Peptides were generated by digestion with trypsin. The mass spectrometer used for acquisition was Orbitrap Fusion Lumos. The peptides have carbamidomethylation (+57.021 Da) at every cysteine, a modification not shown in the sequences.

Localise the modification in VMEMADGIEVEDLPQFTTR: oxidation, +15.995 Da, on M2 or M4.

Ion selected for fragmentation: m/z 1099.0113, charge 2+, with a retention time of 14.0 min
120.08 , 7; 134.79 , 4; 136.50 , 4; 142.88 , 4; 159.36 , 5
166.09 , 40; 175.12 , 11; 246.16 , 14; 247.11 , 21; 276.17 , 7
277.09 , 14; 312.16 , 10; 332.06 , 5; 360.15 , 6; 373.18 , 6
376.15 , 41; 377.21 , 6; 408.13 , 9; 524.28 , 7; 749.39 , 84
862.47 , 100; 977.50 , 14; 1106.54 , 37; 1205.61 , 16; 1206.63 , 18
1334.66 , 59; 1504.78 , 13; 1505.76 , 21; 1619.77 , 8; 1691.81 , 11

ion(s): b2 at 247.11 and b3 at 376.15 | fits: M2 | does not fit: M4. The site of modification is M2; the peptide is VM[Oxidation]EMADGIEVEDLPQFTTR.

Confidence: 98%
Peaks accounted for: imm(F) 120.08, y1 175.12, b2 247.11, y2 276.17, internal M[Oxidation]E 277.09, b3-CH4SO 312.16, internal PQF 373.18, b3 376.15, y3 377.21, internal M[Oxidation]EM 408.13, y4 524.28, y6 749.39, y7 862.47, y8 977.50, y9 1106.54, y10 1205.61, y11 1334.66, y14 1619.77